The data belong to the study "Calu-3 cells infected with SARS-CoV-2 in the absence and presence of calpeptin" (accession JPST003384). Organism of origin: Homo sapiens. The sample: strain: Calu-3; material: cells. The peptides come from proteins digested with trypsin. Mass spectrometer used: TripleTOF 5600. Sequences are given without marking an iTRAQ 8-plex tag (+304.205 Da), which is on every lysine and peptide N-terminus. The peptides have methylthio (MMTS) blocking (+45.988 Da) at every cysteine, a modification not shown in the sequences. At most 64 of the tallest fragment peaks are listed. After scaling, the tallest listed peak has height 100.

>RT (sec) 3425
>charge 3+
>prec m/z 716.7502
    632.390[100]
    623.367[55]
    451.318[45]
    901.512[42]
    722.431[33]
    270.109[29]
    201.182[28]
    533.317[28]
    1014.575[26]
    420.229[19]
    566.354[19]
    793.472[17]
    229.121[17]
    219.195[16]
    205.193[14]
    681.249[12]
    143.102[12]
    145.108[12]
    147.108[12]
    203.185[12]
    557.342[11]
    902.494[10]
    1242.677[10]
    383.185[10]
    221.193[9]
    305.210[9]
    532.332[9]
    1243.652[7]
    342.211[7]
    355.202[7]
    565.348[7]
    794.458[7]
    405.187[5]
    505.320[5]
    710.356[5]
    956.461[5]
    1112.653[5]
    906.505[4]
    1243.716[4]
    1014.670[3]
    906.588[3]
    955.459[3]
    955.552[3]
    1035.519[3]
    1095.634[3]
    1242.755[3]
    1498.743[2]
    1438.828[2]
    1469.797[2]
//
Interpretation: DIVPGDIVEIAVGDK
Probability: 0.99
Mods: only the fixed ones
Elemental formula: C82[13C]14H162N22[15N]2O30
Monoisotopic mass: 2147.2299 Da
Error: -0.5 ppm
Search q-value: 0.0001
Protein: Sarcoplasmic/endoplasmic reticulum calcium ATPase 2 (ATP2A2, P16615)
Protein positions: 144-158
Interpreted peaks: 632.39 (b3), 623.37 (y3), 451.32 (y1), 722.43 (y4), 270.11 (internal PGD), 533.32 (b2), 1014.58 (b7), 566.35 (y2), 793.47 (y5), 1242.68 (b9), 305.21 (intact tag), 505.32 (a2), 1095.63 (b8-H2O)